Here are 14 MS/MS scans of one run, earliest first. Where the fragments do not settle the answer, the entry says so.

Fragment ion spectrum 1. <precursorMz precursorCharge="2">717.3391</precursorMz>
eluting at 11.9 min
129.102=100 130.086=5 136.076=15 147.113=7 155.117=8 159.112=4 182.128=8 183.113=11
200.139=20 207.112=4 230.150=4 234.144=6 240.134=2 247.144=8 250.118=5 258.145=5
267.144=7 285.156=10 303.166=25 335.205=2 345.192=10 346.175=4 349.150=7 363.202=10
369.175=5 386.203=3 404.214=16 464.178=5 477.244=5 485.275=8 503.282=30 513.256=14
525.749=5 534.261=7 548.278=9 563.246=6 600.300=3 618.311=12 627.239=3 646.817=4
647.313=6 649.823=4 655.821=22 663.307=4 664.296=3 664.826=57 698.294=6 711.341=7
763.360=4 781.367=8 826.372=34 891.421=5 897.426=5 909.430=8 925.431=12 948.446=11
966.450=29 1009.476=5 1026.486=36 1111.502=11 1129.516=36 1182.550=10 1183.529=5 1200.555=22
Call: no peptide assigned
Neutral mass: 1432.664 Da

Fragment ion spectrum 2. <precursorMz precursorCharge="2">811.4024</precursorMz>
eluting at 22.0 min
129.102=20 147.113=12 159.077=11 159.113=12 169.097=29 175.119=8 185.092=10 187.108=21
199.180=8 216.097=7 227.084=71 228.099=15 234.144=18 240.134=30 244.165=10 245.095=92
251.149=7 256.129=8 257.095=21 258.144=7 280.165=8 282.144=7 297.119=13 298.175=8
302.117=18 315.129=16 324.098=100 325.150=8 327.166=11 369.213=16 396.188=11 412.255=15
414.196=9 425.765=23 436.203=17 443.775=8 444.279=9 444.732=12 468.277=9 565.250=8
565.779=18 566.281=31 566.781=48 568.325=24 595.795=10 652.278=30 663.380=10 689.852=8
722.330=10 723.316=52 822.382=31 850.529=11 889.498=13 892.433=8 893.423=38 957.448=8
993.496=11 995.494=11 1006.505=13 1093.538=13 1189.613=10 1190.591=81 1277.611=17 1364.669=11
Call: VSASSPSLAVASQ[+0.9840]SDSK (confident, 99%)
Calculated monoisotopic mass: 1620.7843 Da
Explained intensity: 41%
Source protein: Glucocorticoid receptor (NR3C1, P04150)
Neutral mass: 1620.790 Da
Explained peaks: y12 at 1190.591; y7 at 723.316; y9 at 893.423; y8 at 822.382; b3-H2O at 240.134; y6 at 652.278; b2-H2O at 169.097; b2 at 187.108; y1-H2O at 129.102; y2 at 234.144; y13 at 1277.611; y4 at 436.203; internal PSLA at 369.213; y10 at 1006.505; y11 at 1093.538; a2 at 159.113; y1 at 147.113; b4-H2O at 327.166; y14 at 1364.669; y12(2+) at 595.795; b5-H2O at 414.196; internal PSL at 298.175; internal PSL-H2O at 280.165; y5 at 565.250; b3 at 258.144

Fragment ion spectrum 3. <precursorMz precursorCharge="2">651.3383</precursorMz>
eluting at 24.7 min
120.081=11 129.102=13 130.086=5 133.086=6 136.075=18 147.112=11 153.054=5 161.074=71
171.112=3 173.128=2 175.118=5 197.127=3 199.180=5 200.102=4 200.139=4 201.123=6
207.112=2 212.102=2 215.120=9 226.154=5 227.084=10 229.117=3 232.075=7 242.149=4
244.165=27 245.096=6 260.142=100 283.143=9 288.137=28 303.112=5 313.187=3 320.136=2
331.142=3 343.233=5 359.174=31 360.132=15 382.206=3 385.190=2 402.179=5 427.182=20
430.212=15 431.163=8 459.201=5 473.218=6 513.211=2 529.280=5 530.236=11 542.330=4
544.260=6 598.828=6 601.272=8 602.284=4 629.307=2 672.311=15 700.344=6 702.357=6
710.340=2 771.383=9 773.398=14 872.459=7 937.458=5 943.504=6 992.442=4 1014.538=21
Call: [+57.0215]-MVAAVAC[+57.0215]AQVPK (likely, 70%)
Neutral mass: 1300.662 Da
Explained peaks: a2 at 260.142; a1 at 161.074; b3 at 359.174; b2 at 288.137; y2 at 244.165; y10 at 1014.538; b4 at 430.212; internal C[+57.0215]AQ at 360.132; y7 at 773.398; y1-H2O at 129.102; y1 at 147.112; internal AC[+57.0215] at 232.075; y8 at 872.459; y9 at 943.504; y6 at 702.357; y1-NH3 at 130.086; b5 at 529.280; y3 at 343.233; y2-H2O at 226.154; internal AVAC[+57.0215] at 402.179; internal C[+57.0215]AQV at 459.201; internal AC[+57.0215]A at 303.112; internal VAA at 242.149; y5 at 542.330; internal AQ at 200.102; internal VAC[+57.0215] at 331.142; internal VA at 171.112; internal VP at 197.127; internal AAVA at 313.187

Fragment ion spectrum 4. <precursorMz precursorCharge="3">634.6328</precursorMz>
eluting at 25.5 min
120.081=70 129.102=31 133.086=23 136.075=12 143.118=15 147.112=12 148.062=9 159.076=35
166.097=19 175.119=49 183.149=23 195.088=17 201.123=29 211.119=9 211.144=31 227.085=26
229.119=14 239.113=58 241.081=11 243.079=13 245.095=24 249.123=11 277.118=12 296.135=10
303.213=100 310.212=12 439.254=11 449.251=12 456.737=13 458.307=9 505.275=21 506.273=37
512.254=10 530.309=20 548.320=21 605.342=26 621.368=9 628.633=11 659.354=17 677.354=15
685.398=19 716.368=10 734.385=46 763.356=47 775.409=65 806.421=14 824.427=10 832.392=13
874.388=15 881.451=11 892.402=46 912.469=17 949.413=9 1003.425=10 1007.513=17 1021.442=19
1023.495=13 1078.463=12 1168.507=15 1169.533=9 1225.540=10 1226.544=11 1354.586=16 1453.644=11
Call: HTPLVE[+57.0215]FEEEESDKR (likely, 65%)
Neutral mass: 1900.877 Da
Explained peaks: y2 at 303.213; immonium F at 120.081; b2 at 239.113; y1 at 175.119; y6 at 763.356; y7 at 892.402; b6 at 734.385; internal PL at 211.144; internal PL-CO at 183.149; b5 at 548.320; y4 at 505.275; b5-H2O at 530.309; y8 at 1021.442; y10 at 1354.586; y9 at 1168.507; y7-H2O at 874.388; y13(2+) at 832.392; b4 at 449.251; internal PLV at 310.212; internal FE at 277.118; y11 at 1453.644; b7 at 881.451; internal FE-CO at 249.123; precursor-H2O(3+) at 628.633; y8-H2O at 1003.425; b6-H2O at 716.368; a2 at 211.119

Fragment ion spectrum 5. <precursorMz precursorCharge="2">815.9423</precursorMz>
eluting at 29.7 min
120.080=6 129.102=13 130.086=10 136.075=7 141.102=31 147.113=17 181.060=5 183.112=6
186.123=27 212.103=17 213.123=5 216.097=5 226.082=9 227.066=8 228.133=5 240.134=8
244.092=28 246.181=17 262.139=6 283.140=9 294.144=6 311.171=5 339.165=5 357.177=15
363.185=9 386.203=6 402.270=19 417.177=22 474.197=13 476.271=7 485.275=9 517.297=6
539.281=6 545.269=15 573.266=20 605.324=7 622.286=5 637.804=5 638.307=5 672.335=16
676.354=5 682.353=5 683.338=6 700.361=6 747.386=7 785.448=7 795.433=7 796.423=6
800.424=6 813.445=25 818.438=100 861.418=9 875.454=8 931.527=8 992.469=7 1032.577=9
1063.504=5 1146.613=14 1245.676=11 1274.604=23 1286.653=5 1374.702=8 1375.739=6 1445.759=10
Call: [+57.0215]-KAEVNTIPGFDGVVK (probable, 90%)
Calculated monoisotopic mass: 1629.8726 Da
Explained intensity: 56%
Source protein: Propionyl-CoA carboxylase alpha chain, mitochondrial (PCCA, P05165)
Neutral mass: 1629.870 Da
Explained peaks: y8 at 818.438; b1 at 186.123; b7 at 813.445; internal PGFD at 417.177; internal PGFDGV at 573.266; y4 at 402.270; y2 at 246.181; y1 at 147.113; y11 at 1146.613; internal PGFDG at 474.197; y1-H2O at 129.102; y12 at 1245.676; y1-NH3 at 130.086; y14 at 1445.759; b4 at 485.275; y10 at 1032.577; b2-NH3 at 240.134; y9 at 931.527; a7 at 785.448; b7-H2O at 795.433; y5 at 517.297; b6 at 700.361; b7-NH3 at 796.423; b3 at 386.203; y8-H2O at 800.424; immonium F at 120.080; b6-NH3 at 683.338; internal NT at 216.097; b6-H2O at 682.353

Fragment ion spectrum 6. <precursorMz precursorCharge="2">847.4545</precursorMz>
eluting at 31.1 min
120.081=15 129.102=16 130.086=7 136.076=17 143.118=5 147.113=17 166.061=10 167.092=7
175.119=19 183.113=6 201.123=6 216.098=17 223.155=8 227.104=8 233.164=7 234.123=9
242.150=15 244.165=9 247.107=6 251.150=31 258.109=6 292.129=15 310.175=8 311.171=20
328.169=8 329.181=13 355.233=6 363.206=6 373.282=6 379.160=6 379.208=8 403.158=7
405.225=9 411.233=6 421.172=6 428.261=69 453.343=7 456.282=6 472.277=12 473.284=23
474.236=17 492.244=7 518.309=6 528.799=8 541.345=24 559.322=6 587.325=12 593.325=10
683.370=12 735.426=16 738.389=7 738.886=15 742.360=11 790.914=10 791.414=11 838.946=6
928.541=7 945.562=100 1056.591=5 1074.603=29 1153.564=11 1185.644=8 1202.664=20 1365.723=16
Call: LSQYQEPLH[+57.0215]LPGVR (probable, 90%)
Calculated monoisotopic mass: 1692.8948 Da
Explained intensity: 70%
Source protein: Propionyl-CoA carboxylase alpha chain, mitochondrial (PCCA, P05165)
Neutral mass: 1692.894 Da
Explained peaks: y8 at 945.562; y4 at 428.261; y9 at 1074.603; y5 at 541.345; y8(2+) at 473.284; y10 at 1202.664; b3-H2O at 311.171; y1 at 175.119; immonium Y at 136.076; b4-H2O at 474.236; internal SQ at 216.098; y11 at 1365.723; y6 at 735.426; internal QY at 292.129; y12-NH3(2+) at 738.886; b3 at 329.181; y11(2+) at 683.370; y13(2+) iso1 at 791.414; b9 at 1153.564; y10-NH3(2+) at 593.325; y13(2+) at 790.914; internal PLH[+57.0215] at 405.225; y10-NH3 at 1185.644; y9-H2O(2+) at 528.799; internal EP at 227.104; internal YQE-H2O at 403.158; y8-NH3 at 928.541; y12-H2O(2+) at 738.389; b4 at 492.244; precursor-NH3(2+) at 838.946; internal YQE at 421.172; internal QE at 258.109; b2 at 201.123; y4-NH3 at 411.233; internal PLH[+57.0215]L at 518.309; b2-H2O at 183.113; internal SQY at 379.160; y9-H2O at 1056.591

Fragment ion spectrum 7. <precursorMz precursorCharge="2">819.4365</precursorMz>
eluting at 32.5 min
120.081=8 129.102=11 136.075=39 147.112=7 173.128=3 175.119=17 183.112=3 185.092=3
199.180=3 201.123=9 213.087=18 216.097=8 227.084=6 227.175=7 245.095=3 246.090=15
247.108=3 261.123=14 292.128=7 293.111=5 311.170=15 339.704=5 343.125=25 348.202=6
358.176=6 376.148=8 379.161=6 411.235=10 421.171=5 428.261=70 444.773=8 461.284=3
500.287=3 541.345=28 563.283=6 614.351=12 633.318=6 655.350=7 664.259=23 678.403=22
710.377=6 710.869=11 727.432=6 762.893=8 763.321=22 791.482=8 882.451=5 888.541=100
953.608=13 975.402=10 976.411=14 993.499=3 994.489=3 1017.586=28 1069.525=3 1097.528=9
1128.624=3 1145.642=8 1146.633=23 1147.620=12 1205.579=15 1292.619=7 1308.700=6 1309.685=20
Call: LSQYQ[+0.9840]EPLHLPGVR (confident, 98%)
Calculated monoisotopic mass: 1636.8573 Da
Explained intensity: 61%
Source protein: Propionyl-CoA carboxylase alpha chain, mitochondrial (PCCA, P05165)
Neutral mass: 1636.858 Da
Explained peaks: y8 at 888.541; y4 at 428.261; immonium Y at 136.075; y5 at 541.345; y9 at 1017.586; y10 at 1146.633; y6 at 678.403; y11 at 1309.685; y1 at 175.119; b3-H2O at 311.170; y12-NH3(2+) at 710.869; y4-NH3 at 411.235; b9 at 1097.528; b2 at 201.123; internal SQ at 216.097; y8(2+) at 444.773; y7 at 791.482; y13(2+) at 762.893; y11(2+) at 655.350; internal QY at 292.128; y12-H2O(2+) at 710.377; internal PLH at 348.202; internal SQY at 379.161; internal QYQ[+0.9840] at 421.171; internal YQ[+0.9840] at 293.111; y9-H2O(2+) at 500.287; a2 at 173.128; y10-H2O at 1128.624; a9 at 1069.525; internal PLHL at 461.284; b2-H2O at 183.112

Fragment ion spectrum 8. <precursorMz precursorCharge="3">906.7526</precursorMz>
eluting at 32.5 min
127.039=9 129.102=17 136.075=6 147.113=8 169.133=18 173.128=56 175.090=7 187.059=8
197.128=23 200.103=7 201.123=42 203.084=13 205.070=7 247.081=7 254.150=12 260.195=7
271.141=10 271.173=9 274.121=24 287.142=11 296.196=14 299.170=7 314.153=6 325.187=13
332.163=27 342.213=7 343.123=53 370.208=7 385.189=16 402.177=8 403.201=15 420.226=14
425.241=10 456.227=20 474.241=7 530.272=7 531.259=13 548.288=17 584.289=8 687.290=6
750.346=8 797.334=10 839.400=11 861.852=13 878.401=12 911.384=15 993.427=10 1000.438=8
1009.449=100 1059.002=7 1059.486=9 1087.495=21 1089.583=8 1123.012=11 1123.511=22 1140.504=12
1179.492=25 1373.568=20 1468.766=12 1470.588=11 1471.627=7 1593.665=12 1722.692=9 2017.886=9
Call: SIMAAAGVPVVEGYH[+57.0215]GEDQSDQC[+57.0215]LK (likely, 75%)
Neutral mass: 2717.236 Da
Explained peaks: y17(2+) at 1009.449; a2 at 173.128; b2 at 201.123; b3 at 332.163; y10 at 1179.492; internal C[+57.0215]L at 274.121; internal VP at 197.128; y20(2+) iso1 at 1123.511; y19(2+) at 1087.495; b5-H2O at 456.227; y11 at 1373.568; internal VP-CO at 169.133; y1-H2O at 129.102; y4 at 548.288; b4-H2O at 385.189; y15(2+) at 911.384; b4 at 403.201; y3 at 420.226; internal VPV at 296.196; internal AGVP at 325.187; internal MA at 203.084; y14(2+) at 861.852; y4-NH3 at 531.259; y13 at 1593.665; internal GVP at 254.150; y7 at 878.401; y20(2+) at 1123.012; y13(2+) at 797.334; internal AAAG at 271.141; internal PVVE at 425.241; y8 at 993.427; y17 at 2017.886; y14 at 1722.692; y17-H2O(2+) at 1000.438; y6 at 750.346; y1 at 147.113; b7-H2O at 584.289; internal AAGV at 299.170; y4-H2O at 530.272; internal MA-CO at 175.090; y2 at 260.195; internal AAG at 200.103; b5 at 474.241; b3-H2O at 314.153; y11(2+) at 687.290; immonium Y at 136.075

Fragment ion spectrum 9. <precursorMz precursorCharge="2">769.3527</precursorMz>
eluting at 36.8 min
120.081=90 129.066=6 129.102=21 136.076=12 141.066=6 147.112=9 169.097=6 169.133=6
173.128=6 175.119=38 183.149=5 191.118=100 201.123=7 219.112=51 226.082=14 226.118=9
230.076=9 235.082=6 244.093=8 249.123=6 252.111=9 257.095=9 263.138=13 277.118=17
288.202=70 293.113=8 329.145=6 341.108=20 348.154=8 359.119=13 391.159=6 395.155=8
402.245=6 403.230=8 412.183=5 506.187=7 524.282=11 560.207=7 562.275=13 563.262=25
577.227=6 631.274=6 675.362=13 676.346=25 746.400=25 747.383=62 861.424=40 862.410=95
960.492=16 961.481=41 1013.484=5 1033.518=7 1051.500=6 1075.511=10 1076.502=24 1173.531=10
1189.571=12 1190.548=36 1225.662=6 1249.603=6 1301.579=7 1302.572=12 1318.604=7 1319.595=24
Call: AFENDVDALC[+57.0215]N[+0.9840]LR (confident, 98%)
Calculated monoisotopic mass: 1536.6879 Da
Explained intensity: 72%
Source protein: Propionyl-CoA carboxylase beta chain, mitochondrial (PCCB, P05166)
Neutral mass: 1536.691 Da
Explained peaks: a2 at 191.118; y7 at 862.410; immonium F at 120.081; y2 at 288.202; y6 at 747.383; b2 at 219.112; y8 at 961.481; y1 at 175.119; y10 at 1190.548; y4 at 563.262; y5 at 676.346; y11 at 1319.595; y9 at 1076.502; internal END-H2O at 341.108; internal FE at 277.118; internal EN-H2O at 226.082; internal END at 359.119; y11-NH3 at 1302.572; y10-NH3 at 1173.531; internal ND at 230.076; b3 at 348.154; internal EN at 244.093; y3 at 403.230; y11-H2O at 1301.579; b5-NH3 at 560.207; internal FEND at 506.187; internal FE-CO at 249.123; b5 at 577.227; internal NDV at 329.145; internal FEN at 391.159

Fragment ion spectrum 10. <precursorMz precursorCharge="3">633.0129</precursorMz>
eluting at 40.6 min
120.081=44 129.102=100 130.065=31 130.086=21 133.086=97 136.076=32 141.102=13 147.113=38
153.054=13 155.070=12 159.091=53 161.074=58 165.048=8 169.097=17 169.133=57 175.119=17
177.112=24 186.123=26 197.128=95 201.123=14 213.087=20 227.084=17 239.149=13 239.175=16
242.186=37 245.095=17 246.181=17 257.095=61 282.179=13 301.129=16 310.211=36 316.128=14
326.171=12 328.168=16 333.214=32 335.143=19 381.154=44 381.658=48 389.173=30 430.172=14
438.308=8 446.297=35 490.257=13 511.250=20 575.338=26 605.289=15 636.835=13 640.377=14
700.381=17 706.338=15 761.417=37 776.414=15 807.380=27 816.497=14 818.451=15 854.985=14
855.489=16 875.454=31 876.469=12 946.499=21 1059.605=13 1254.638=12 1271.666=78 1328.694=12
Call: [+57.0215]-MPVIKPDIANWELSVK (likely, 75%)
Neutral mass: 1896.017 Da
Explained peaks: y1-H2O at 129.102; y11 at 1271.666; a1 at 161.074; immonium W at 159.091; y1 at 147.113; y6 at 761.417; internal PVI at 310.211; y4 at 446.297; y3 at 333.214; y7 at 875.454; y5 at 575.338; y8 at 946.499; y1-NH3 at 130.086; internal PDIAN at 511.250; y2 at 246.181; y12(2+) at 700.381; y15(2+) iso1 at 855.489; internal NWE at 430.172; y15(2+) at 854.985; internal PDI at 326.171; y11-NH3 at 1254.638; internal PVIK at 438.308

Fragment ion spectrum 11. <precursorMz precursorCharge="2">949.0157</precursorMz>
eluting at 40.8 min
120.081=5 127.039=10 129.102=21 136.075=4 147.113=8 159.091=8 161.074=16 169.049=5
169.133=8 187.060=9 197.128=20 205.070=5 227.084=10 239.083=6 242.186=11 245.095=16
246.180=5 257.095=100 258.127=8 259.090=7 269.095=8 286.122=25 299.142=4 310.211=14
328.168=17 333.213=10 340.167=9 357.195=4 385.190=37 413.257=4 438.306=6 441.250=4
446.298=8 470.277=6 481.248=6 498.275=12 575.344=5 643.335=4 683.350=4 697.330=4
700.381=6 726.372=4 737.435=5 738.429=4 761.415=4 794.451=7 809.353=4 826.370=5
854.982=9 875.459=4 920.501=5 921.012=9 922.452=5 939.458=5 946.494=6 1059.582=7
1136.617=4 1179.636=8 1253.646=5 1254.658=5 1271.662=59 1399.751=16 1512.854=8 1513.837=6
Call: [+57.0215]-MPVIKPDIANWELSVK (probable, 85%)
Calculated monoisotopic mass: 1896.0179 Da
Explained intensity: 55%
Source protein: Propionyl-CoA carboxylase alpha chain, mitochondrial (PCCA, P05165)
Neutral mass: 1896.017 Da
Explained peaks: y11 at 1271.662; b3 at 385.190; b2 at 286.122; y1-H2O at 129.102; internal PV at 197.128; y12 at 1399.751; a1 at 161.074; internal PVI at 310.211; b4 at 498.275; internal IK at 242.186; y3 at 333.213; y15(2+) at 854.982; y1 at 147.113; a2 at 258.127; internal PV-CO at 169.133; y13 at 1512.854; immonium W at 159.091; y4 at 446.298; y9 at 1059.582; y12(2+) at 700.381; y8 at 946.494; a4 at 470.277; internal PVIK at 438.306; y11-H2O iso1 at 1254.658; y5 at 575.344; y2 at 246.180; y11-H2O at 1253.646; a3 at 357.195; y7 at 875.459; b10 at 1136.617; b12(2+) at 726.372; y6 at 761.415; internal PDIANW at 697.330

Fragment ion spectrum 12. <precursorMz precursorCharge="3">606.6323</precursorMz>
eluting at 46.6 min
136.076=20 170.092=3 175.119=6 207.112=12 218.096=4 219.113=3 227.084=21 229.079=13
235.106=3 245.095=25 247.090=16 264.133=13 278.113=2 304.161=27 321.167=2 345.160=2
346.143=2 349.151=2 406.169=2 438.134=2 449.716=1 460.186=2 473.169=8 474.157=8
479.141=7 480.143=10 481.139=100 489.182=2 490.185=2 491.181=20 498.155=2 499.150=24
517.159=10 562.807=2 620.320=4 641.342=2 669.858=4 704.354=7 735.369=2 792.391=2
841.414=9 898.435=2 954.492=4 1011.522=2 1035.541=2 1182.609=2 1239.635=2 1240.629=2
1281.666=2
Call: not identified
Neutral mass: 1816.875 Da

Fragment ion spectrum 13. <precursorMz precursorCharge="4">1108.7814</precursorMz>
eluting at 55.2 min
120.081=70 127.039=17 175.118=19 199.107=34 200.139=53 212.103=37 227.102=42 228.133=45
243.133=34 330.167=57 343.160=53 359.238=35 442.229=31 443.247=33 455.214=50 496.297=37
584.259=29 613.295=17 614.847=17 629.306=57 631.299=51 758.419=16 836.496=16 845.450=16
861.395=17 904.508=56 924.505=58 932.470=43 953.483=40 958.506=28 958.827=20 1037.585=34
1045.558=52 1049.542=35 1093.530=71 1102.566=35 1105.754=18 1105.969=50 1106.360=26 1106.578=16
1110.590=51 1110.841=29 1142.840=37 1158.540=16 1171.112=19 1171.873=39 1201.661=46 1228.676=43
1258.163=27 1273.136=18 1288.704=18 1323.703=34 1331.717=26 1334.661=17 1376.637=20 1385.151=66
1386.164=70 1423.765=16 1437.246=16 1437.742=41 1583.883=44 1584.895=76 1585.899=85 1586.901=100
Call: TDLLLDSESQGSGVFLPELDEPEYC[+57.0215]NAQNTALWELHALR as its M+1 isotope (probable, 85%)
Calculated monoisotopic mass: 4430.1013 Da
Explained intensity: 24%
Source protein: Nucleolar complex protein 3 homolog (NOC3L, Q8WTT2)
Neutral mass: 4431.096 Da (M+1 peak)
Explained peaks: y18(2+) at 1093.530; immonium F at 120.081; y23(2+) at 1385.151; y7 at 924.505; b3 at 330.167; internal PELD at 455.214; y4 at 496.297; y3 at 359.238; y8 at 1037.585; y11 at 1323.703; b4 at 443.247; y23-NH3(2+) at 1376.637; y1 at 175.118

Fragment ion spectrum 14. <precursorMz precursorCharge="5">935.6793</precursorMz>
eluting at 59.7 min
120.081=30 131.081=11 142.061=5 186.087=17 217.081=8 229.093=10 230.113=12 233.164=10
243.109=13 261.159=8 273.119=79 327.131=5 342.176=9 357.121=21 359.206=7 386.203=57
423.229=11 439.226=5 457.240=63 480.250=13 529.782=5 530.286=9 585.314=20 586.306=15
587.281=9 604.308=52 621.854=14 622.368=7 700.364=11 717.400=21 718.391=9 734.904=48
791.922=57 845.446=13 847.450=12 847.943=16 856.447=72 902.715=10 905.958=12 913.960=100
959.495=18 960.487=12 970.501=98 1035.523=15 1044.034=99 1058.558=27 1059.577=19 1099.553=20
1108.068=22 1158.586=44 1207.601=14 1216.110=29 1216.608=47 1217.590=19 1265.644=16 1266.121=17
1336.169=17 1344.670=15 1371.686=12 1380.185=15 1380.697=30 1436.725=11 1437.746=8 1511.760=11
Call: [+57.0215]-TNIAFLQNVLNNQQFLAGTVDTQFIDENPELFQLRPAQNR (likely, 65%)
Neutral mass: 4673.360 Da
Explained peaks: y15(2+) at 913.960; y17(2+) at 1044.034; y16(2+) at 970.501; b2 at 273.119; y14(2+) at 856.447; b4 at 457.240; y13(2+) at 791.922; b3 at 386.203; b5 at 604.308; y12(2+) at 734.904; y20(2+) iso1 at 1216.608; y19(2+) at 1158.586; immonium F at 120.081; y24(2+) iso1 at 1380.697; y20(2+) at 1216.110; b9 at 1058.558; y18(2+) at 1108.068; b6 at 717.400; y5 at 585.314; y18-NH3(2+) at 1099.553; b8 at 959.495; y23-NH3(2+) at 1336.169; y14-NH3(2+) at 847.943; y21(2+) at 1265.644; y23(2+) at 1344.670; y17-NH3(2+) at 1035.523; y24(2+) at 1380.185; b5-H2O at 586.306; y20-NH3(2+) at 1207.601; y10(2+) at 621.854; b7 at 845.446; internal QN at 243.109; y24-NH3(2+) at 1371.686; internal TQ at 230.113; y14-H2O(2+) at 847.450; a1 at 131.081; y25(2+) at 1436.725; b6-NH3 at 700.364; internal FL-CO at 233.164; internal NN at 229.093; b5-NH3 at 587.281; internal QNV at 342.176; internal FL at 261.159; internal DT at 217.081; b4-H2O at 439.226

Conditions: The sample analysed here came from Homo sapiens. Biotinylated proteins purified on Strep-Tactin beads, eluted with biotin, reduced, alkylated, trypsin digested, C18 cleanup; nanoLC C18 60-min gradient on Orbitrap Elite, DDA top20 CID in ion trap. Experimental condition: strain: Flp-In 293 T-REx; material: cells; genotype: BirA*-GR3KR SUMOylation-deficient glucocorticoid receptor (K277,293,703R), tetracycline-inducible; treatment: vehicle (ethanol); time: 6 h; extract: Strep-Tactin biotin pull-down. Cleaved with trypsin. The fragmentation method was HCD, and the measurements were made on LTQ Orbitrap Elite.